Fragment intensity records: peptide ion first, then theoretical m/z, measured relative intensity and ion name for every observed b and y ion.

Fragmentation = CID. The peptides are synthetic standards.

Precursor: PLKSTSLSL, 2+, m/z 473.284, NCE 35
- peak_mz: 211.144 I: 21.0 annotation: b2
- peak_mz: 219.134 I: 69.0 annotation: y2
- peak_mz: 307.679 I: 1.0 annotation: b6++
- peak_mz: 332.218 I: 7.0 annotation: y3
- peak_mz: 339.239 I: 12.0 annotation: b3
- peak_mz: 364.221 I: 7.0 annotation: b7++
- peak_mz: 368.216 I: 2.0 annotation: y7++
- peak_mz: 407.737 I: 61.0 annotation: b8++
- peak_mz: 419.250 I: 5.0 annotation: y4
- peak_mz: 426.271 I: 6.0 annotation: b4
- peak_mz: 520.298 I: 2.0 annotation: y5
- peak_mz: 527.319 I: 8.0 annotation: b5
- peak_mz: 607.330 I: 6.0 annotation: y6
- peak_mz: 614.351 I: 14.0 annotation: b6
- peak_mz: 727.435 I: 100.0 annotation: b7
- peak_mz: 735.425 I: 85.0 annotation: y7
- peak_mz: 814.467 I: 25.0 annotation: b8
- peak_mz: 848.509 I: 19.0 annotation: y8

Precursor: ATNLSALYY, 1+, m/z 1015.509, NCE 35
- peak_mz: 400.219 I: 4.0 annotation: b4
- peak_mz: 487.251 I: 3.0 annotation: b5
- peak_mz: 558.288 I: 12.0 annotation: b6
- peak_mz: 616.298 I: 3.0 annotation: y5
- peak_mz: 671.372 I: 53.0 annotation: b7
- peak_mz: 729.382 I: 2.0 annotation: y6
- peak_mz: 834.436 I: 100.0 annotation: b8
- peak_mz: 843.425 I: 2.0 annotation: y7

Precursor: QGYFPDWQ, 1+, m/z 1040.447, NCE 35
- peak_mz: 333.156 I: 5.0 annotation: y2
- peak_mz: 349.151 I: 2.0 annotation: b3
- peak_mz: 496.219 I: 4.0 annotation: b4
- peak_mz: 545.235 I: 100.0 annotation: y4
- peak_mz: 692.304 I: 29.0 annotation: y5
- peak_mz: 708.299 I: 14.0 annotation: b6
- peak_mz: 855.367 I: 5.0 annotation: y6
- peak_mz: 894.378 I: 59.0 annotation: b7
- peak_mz: 912.389 I: 2.0 annotation: y7

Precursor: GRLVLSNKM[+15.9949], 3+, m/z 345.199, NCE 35
- peak_mz: 166.053 I: 4.3 annotation: y1
- peak_mz: 213.645 I: 4.3 annotation: b4++
- peak_mz: 248.115 I: 26.1 annotation: y4++
- peak_mz: 270.187 I: 73.9 annotation: b5++
- peak_mz: 304.657 I: 26.1 annotation: y5++
- peak_mz: 313.703 I: 17.4 annotation: b6++
- peak_mz: 327.214 I: 17.4 annotation: b3
- peak_mz: 408.191 I: 17.4 annotation: y3
- peak_mz: 426.282 I: 47.8 annotation: b4
- peak_mz: 434.772 I: 8.7 annotation: b8++
- peak_mz: 495.223 I: 100.0 annotation: y4
- peak_mz: 539.366 I: 17.4 annotation: b5
- peak_mz: 608.307 I: 13.0 annotation: y5

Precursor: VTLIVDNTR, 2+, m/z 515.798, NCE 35
- peak_mz: 201.123 I: 11.0 annotation: b2
- peak_mz: 276.167 I: 3.0 annotation: y2
- peak_mz: 314.207 I: 10.0 annotation: b3
- peak_mz: 390.210 I: 7.0 annotation: y3
- peak_mz: 415.740 I: 28.0 annotation: y7++
- peak_mz: 427.292 I: 36.0 annotation: b4
- peak_mz: 466.264 I: 6.0 annotation: y8++
- peak_mz: 505.237 I: 38.0 annotation: y4
- peak_mz: 526.360 I: 11.0 annotation: b5
- peak_mz: 604.305 I: 100.0 annotation: y5
- peak_mz: 641.387 I: 4.0 annotation: b6
- peak_mz: 717.389 I: 47.0 annotation: y6
- peak_mz: 755.430 I: 2.0 annotation: b7
- peak_mz: 830.473 I: 50.0 annotation: y7
- peak_mz: 931.521 I: 3.0 annotation: y8

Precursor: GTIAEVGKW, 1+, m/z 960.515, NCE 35
- peak_mz: 333.192 I: 24.5 annotation: y2
- peak_mz: 343.198 I: 6.1 annotation: b4
- peak_mz: 390.214 I: 69.4 annotation: y3
- peak_mz: 472.240 I: 40.8 annotation: b5
- peak_mz: 489.282 I: 87.7 annotation: y4
- peak_mz: 571.309 I: 100.0 annotation: b6
- peak_mz: 618.325 I: 32.6 annotation: y5
- peak_mz: 628.330 I: 49.0 annotation: b7
- peak_mz: 689.362 I: 44.9 annotation: y6
- peak_mz: 756.425 I: 95.9 annotation: b8
- peak_mz: 802.446 I: 24.5 annotation: y7
- peak_mz: 903.493 I: 10.2 annotation: y8

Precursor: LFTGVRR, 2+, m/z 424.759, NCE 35
- peak_mz: 175.119 I: 100.0 annotation: y1
- peak_mz: 244.159 I: 12.8 annotation: y4++
- peak_mz: 261.160 I: 51.2 annotation: b2
- peak_mz: 294.682 I: 57.0 annotation: y5++
- peak_mz: 331.220 I: 17.4 annotation: y2
- peak_mz: 337.703 I: 19.8 annotation: b6++
- peak_mz: 362.207 I: 14.0 annotation: b3
- peak_mz: 368.217 I: 72.1 annotation: y6++
- peak_mz: 419.229 I: 61.6 annotation: b4
- peak_mz: 430.288 I: 4.7 annotation: y3
- peak_mz: 487.310 I: 33.7 annotation: y4
- peak_mz: 518.297 I: 9.3 annotation: b5
- peak_mz: 588.358 I: 87.2 annotation: y5
- peak_mz: 674.398 I: 73.2 annotation: b6
- peak_mz: 735.426 I: 8.1 annotation: y6

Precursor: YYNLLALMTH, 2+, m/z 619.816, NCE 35
- peak_mz: 257.124 I: 7.0 annotation: y2
- peak_mz: 286.647 I: 18.0 annotation: y5++
- peak_mz: 327.134 I: 16.0 annotation: b2
- peak_mz: 388.165 I: 32.0 annotation: y3
- peak_mz: 399.731 I: 4.0 annotation: y7++
- peak_mz: 441.177 I: 22.0 annotation: b3
- peak_mz: 456.752 I: 4.0 annotation: y8++
- peak_mz: 501.249 I: 44.0 annotation: y4
- peak_mz: 538.284 I: 5.0 annotation: y9++
- peak_mz: 554.261 I: 41.0 annotation: b4
- peak_mz: 572.286 I: 100.0 annotation: y5
- peak_mz: 667.345 I: 40.0 annotation: b5
- peak_mz: 685.370 I: 66.0 annotation: y6
- peak_mz: 738.382 I: 29.0 annotation: b6
- peak_mz: 798.454 I: 26.0 annotation: y7
- peak_mz: 851.466 I: 19.0 annotation: b7
- peak_mz: 912.497 I: 62.0 annotation: y8
- peak_mz: 982.507 I: 8.0 annotation: b8
- peak_mz: 1075.560 I: 4.0 annotation: y9
- peak_mz: 1083.554 I: 2.0 annotation: b9

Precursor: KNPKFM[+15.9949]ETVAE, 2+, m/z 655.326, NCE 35
- peak_mz: 219.098 I: 10.0 annotation: y2
- peak_mz: 243.145 I: 13.0 annotation: b2
- peak_mz: 318.166 I: 4.0 annotation: y3
- peak_mz: 340.198 I: 3.0 annotation: b3
- peak_mz: 381.702 I: 2.0 annotation: b6++
- peak_mz: 419.214 I: 2.0 annotation: y4
- peak_mz: 446.223 I: 6.0 annotation: b7++
- peak_mz: 468.293 I: 12.0 annotation: b4
- peak_mz: 485.731 I: 3.0 annotation: y8++
- peak_mz: 496.747 I: 12.0 annotation: b8++
- peak_mz: 534.258 I: 3.0 annotation: y9++
- peak_mz: 546.281 I: 100.0 annotation: b9++
- peak_mz: 548.256 I: 8.0 annotation: y5
- peak_mz: 581.800 I: 96.0 annotation: b10++
- peak_mz: 591.279 I: 25.0 annotation: y10++
- peak_mz: 615.361 I: 13.0 annotation: b5
- peak_mz: 695.292 I: 8.0 annotation: y6
- peak_mz: 762.397 I: 9.0 annotation: b6
- peak_mz: 842.360 I: 8.0 annotation: y7
- peak_mz: 891.439 I: 14.0 annotation: b7
- peak_mz: 970.455 I: 5.0 annotation: y8
- peak_mz: 992.487 I: 12.0 annotation: b8
- peak_mz: 1067.508 I: 64.0 annotation: y9
- peak_mz: 1091.555 I: 24.0 annotation: b9
- peak_mz: 1162.593 I: 26.0 annotation: b10
- peak_mz: 1181.551 I: 30.0 annotation: y10

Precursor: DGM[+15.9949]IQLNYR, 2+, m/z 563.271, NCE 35
- peak_mz: 175.119 I: 5.0 annotation: y1
- peak_mz: 320.091 I: 52.0 annotation: b3
- peak_mz: 338.182 I: 28.0 annotation: y2
- peak_mz: 433.175 I: 28.0 annotation: b4
- peak_mz: 452.225 I: 47.0 annotation: y3
- peak_mz: 477.247 I: 23.0 annotation: y7++
- peak_mz: 505.758 I: 9.0 annotation: y8++
- peak_mz: 674.318 I: 24.0 annotation: b6
- peak_mz: 693.368 I: 100.0 annotation: y5
- peak_mz: 788.361 I: 13.0 annotation: b7
- peak_mz: 806.452 I: 55.0 annotation: y6
- peak_mz: 951.424 I: 7.0 annotation: b8